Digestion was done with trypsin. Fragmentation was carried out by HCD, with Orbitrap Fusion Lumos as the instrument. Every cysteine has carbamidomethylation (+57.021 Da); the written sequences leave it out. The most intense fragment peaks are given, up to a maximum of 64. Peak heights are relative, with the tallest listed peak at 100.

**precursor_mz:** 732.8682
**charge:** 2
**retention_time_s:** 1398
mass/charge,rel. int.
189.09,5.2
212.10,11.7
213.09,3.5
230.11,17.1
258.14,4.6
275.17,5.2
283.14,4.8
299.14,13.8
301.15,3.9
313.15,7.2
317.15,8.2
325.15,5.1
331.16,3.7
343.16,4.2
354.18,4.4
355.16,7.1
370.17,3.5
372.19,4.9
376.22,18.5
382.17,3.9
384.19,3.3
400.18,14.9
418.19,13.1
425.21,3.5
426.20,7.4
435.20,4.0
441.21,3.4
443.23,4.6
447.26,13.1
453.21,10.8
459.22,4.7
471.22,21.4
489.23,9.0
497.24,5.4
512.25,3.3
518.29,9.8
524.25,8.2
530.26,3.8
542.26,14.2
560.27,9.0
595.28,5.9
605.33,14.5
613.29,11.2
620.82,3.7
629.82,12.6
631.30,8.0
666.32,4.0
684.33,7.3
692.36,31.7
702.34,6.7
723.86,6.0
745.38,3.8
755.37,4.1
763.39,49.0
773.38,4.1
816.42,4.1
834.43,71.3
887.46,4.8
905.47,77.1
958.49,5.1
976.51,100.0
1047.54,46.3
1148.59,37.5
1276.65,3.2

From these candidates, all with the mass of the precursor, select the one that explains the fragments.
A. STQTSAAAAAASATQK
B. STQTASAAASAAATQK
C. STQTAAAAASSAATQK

C
b and y ion matches: 10 for A, 12 for B and 21 for C.

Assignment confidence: 99%
Peak annotations:
275.17 → y2
376.22 → y3
447.26 → y4
518.29 → y5
605.33 → y6
692.36 → y7
763.39 → y8
834.43 → y9
905.47 → y10
976.51 → y11
1047.54 → y12
1148.59 → y13
1276.65 → y14
189.09 → b2
317.15 → b3
418.19 → b4
489.23 → b5
560.27 → b6
631.30 → b7
702.34 → b8
773.38 → b9
258.14 → y2-NH3
745.38 → y8-H2O
816.42 → y9-H2O
887.46 → y10-H2O
958.49 → y11-H2O
629.82 → y14-H2O(2+)
299.14 → b3-H2O
400.18 → b4-H2O
471.22 → b5-H2O
542.26 → b6-H2O
613.29 → b7-H2O
684.33 → b8-H2O
755.37 → b9-H2O
723.86 → p-H2O(2+)
212.10 → TQ-H2O internal
230.11 → TQ internal
283.14 → QTA-H2O internal
301.15 → QTA internal
313.15 → TQT-H2O internal
331.16 → TQT internal
372.19 → QTAA internal